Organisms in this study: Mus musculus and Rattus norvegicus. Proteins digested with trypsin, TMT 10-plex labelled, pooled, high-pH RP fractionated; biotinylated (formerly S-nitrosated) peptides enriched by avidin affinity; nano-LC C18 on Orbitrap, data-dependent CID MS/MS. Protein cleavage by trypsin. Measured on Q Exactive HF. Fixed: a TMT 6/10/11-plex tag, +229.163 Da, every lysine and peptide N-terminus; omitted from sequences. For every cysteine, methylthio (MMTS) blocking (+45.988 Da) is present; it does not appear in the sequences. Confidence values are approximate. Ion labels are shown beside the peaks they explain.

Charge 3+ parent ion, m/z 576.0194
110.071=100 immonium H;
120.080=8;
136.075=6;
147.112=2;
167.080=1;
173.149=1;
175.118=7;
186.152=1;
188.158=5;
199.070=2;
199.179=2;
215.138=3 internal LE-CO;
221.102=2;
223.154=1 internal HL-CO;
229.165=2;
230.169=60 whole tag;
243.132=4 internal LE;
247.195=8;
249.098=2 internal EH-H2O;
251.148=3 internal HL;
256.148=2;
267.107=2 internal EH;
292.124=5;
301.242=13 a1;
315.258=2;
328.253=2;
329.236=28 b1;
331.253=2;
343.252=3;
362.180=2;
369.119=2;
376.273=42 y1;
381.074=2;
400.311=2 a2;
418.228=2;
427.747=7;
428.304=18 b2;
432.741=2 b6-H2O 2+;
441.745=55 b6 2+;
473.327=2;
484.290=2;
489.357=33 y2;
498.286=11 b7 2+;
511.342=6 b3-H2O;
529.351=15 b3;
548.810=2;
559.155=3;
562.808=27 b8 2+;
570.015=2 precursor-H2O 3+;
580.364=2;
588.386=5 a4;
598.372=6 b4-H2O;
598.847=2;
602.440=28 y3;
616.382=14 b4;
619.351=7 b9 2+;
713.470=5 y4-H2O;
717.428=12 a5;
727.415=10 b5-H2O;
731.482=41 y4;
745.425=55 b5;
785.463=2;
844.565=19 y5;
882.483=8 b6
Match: VVTSEHLELLK (confidence 0.99)
Modifications: only the fixed ones; Elemental formula: C73[13C]8H138N16[15N]2O22; Theoretical neutral mass: 1725.0442 Da; Mass error: -4.5 ppm; Cleavages seen: 10 of 10; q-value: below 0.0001; Precursor neutral mass: 1725.036 Da